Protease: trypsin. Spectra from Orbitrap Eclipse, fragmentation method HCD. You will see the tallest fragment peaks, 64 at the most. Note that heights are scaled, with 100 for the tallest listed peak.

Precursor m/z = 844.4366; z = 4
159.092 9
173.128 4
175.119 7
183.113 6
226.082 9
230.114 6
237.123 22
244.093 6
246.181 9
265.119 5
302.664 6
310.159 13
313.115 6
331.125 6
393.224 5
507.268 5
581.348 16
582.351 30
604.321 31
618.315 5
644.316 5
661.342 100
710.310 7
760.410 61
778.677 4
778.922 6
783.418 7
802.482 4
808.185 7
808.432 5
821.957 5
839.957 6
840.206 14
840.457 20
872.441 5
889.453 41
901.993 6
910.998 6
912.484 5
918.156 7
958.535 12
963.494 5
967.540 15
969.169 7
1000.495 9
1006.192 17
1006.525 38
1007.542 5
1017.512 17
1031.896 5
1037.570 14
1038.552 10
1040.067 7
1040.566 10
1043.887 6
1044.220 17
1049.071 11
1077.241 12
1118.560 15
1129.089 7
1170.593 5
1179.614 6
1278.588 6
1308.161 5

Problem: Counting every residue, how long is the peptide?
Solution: Residue count: 29.

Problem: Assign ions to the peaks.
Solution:
661.342 → y6
760.410 → y7
889.453 → y8
604.321 → y5
237.123 → int. TY-CO
1017.512 → y9
1118.560 → y10
967.540 → b17(2+)
958.535 → b17-H2O(2+)
1049.071 → b18(2+)
1040.566 → b18-NH3(2+)
226.082 → b2-H2O
175.119 → y1
710.310 → b7-H2O
1040.067 → b18-H2O(2+)
1129.089 → b19(2+)
230.114 → int. TQ
1278.588 → y11
1179.614 → b20(2+)
302.664 → y5(2+)
901.993 → b16-H2O(2+)
910.998 → b16(2+)
331.125 → b3
244.093 → b2
313.115 → b3-H2O
644.316 → y6-NH3
265.119 → int. TY
1308.161 → b22(2+)
393.224 → y3
872.441 → b22(3+)
507.268 → y4

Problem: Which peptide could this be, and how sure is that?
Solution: ENSPSNVAKKFLKTYLIYC(cam)TQEVGPNFAR
Certainty: very strong

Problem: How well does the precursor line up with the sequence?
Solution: The m/z should be 844.4355 in theory, so the error is +1.3 ppm.

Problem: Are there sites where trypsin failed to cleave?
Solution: Missed cleavage count: 3; located after K9, K10 and K13.